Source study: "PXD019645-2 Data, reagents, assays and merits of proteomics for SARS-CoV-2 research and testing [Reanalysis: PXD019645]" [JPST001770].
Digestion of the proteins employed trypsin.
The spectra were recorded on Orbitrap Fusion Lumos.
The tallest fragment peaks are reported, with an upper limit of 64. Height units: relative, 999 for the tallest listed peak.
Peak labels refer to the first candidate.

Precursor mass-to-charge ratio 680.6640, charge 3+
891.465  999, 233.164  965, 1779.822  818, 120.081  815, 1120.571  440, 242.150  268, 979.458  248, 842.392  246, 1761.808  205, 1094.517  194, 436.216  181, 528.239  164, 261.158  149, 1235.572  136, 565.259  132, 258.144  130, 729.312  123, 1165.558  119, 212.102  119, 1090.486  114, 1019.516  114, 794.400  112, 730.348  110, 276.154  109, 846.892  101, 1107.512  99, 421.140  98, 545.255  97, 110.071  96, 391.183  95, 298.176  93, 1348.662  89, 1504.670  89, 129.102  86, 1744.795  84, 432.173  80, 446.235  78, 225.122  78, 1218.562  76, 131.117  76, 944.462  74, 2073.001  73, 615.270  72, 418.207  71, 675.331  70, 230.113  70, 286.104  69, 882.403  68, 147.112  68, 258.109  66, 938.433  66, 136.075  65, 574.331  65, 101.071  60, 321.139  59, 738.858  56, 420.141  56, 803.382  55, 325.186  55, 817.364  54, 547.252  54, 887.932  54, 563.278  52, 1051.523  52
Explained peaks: y1 +K 147.112 | y2 +E 276.154 | y3 +D 391.183 | y4 +H 528.239 | y5 +S 615.270 | y6 +N 729.312 | y7 +L 842.392 | y8 +H 979.458 | y9 +Q 1107.512 | y10 +Q 1235.572 | y11 +L 1348.662 | y12++ +Q 738.858 | y13++ +E 803.382 | y14++ +S 846.892 | y15 +S 1779.822 | b2 +FI 261.158 | y1-H2O 129.102 | y2-H2O 258.144 | y9-NH3 1090.486 | y9-H2O++ 545.255 | y12-NH3++ 730.348 | y15-H2O 1761.808 | b16-H2O++ 938.433 | a2 233.164 | internal EQ-CO 230.113 | internal QL 242.150 | internal EQ 258.109 | internal SSEQ 432.173 | immonium Q 101.071 | immonium H 110.071 | immonium F 120.081
Hits:
1) FISSEQLQQHLNSHDEK (firm, 99%)
Mods: none | Formula: C87H134N26O31 | Calculated monoisotopic mass: 2038.9708 Da | Share of listed intensity explained: 59% | Bonds covered: 15 of 16